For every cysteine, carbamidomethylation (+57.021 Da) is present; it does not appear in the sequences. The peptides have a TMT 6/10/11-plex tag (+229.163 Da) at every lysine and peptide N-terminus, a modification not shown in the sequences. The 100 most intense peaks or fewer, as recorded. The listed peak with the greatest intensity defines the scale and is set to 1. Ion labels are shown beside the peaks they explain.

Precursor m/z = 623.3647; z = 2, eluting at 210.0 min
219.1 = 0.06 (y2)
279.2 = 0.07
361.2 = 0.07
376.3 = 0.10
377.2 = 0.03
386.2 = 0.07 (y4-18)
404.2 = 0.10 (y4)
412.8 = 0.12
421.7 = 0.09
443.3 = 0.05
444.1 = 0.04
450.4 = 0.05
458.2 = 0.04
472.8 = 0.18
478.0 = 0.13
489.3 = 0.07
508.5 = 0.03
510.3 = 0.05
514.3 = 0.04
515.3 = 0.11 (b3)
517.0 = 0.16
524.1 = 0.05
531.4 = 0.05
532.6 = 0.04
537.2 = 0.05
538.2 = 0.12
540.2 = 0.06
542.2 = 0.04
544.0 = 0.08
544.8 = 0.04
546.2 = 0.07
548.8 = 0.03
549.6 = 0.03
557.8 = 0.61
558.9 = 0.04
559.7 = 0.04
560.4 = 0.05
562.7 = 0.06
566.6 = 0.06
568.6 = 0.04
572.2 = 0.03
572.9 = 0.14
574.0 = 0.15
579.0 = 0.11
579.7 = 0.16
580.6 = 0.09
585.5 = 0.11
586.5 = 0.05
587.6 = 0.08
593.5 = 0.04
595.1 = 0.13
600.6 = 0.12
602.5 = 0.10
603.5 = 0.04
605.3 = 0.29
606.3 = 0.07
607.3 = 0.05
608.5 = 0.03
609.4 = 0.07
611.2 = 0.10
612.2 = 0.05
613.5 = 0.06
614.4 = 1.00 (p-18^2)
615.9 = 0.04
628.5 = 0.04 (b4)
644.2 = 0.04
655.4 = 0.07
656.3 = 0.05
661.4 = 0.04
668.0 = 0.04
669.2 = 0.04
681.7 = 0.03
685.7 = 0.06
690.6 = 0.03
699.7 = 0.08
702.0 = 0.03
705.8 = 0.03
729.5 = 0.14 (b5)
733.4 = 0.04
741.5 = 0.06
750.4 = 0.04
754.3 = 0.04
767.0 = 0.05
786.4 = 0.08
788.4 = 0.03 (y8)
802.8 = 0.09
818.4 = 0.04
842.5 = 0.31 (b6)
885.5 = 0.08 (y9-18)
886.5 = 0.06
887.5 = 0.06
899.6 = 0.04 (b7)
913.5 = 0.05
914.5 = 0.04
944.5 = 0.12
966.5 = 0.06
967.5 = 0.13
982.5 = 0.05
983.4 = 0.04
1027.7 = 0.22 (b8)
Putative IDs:
- IDGITIGQSL	0.99
Modifications: only the fixed ones | Molecular formula: C52[13C]4H97N12[15N]O18 | Monoisotopic mass: 1244.7179 Da | Error: -2.5 ppm | Intensity explained: 25% | Taxon: Rattus norvegicus | Measured neutral mass: 1244.715 Da | Order taken from the database: I1-D2, S9-L10

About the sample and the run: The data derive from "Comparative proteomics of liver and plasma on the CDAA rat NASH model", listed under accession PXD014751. The sample comes from Rattus norvegicus. Experimental condition: strain: Han Wistar (RjHan:WI); time: 12 weeks on diet; diet: CDAA and CSAA animals mixed in one TMT plex. Enzyme used for proteolysis: trypsin. Setup: Orbitrap Fusion Lumos, CID. Fragment tolerance: 0.5 m/z.